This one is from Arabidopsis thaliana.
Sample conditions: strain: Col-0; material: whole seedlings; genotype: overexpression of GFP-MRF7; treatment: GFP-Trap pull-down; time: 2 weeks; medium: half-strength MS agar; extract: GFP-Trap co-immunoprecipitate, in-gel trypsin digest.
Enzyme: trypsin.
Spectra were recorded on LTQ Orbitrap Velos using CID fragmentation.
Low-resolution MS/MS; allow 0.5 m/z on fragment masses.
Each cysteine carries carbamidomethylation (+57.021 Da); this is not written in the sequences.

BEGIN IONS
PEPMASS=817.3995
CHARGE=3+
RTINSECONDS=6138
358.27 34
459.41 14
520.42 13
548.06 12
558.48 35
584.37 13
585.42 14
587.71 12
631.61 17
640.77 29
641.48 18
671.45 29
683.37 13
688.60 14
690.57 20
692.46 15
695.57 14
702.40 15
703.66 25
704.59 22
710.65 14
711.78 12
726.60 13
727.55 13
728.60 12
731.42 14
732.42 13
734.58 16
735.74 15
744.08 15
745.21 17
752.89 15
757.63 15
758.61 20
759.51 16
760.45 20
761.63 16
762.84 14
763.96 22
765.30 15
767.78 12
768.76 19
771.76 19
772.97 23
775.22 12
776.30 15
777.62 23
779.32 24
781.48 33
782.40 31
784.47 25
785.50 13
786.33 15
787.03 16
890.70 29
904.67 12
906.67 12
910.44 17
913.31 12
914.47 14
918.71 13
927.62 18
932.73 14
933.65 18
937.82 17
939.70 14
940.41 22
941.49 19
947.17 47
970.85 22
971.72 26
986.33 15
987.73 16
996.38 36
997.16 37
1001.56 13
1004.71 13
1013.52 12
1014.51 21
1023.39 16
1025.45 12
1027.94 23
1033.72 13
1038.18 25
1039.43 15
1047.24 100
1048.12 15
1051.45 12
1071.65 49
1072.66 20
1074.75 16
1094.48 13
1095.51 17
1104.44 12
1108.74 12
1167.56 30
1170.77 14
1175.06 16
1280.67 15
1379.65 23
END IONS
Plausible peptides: not identified
Measured neutral mass: 2449.177 Da